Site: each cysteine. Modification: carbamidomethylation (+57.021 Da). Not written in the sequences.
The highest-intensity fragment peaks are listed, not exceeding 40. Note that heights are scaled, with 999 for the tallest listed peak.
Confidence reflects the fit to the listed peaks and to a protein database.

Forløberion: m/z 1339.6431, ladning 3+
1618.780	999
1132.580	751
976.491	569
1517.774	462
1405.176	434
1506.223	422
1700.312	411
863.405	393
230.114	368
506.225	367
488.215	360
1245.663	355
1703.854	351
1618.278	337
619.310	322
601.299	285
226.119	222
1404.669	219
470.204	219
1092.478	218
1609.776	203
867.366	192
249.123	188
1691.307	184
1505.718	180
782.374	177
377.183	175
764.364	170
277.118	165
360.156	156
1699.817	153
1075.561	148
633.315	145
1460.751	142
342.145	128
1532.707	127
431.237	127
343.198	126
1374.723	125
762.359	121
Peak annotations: nothing assigned
Likeliest peptide: unknown
Observed mass: 4015.907 Da

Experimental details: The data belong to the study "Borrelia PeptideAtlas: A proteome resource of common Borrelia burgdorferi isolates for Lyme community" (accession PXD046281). In terms of species, the sample is from Borreliella burgdorferi. Recorded for this sample: run type: fraction series; strain: B31-5A4; extract: total proteome, high pH reversed-phase fractionation; fraction: fraction 8.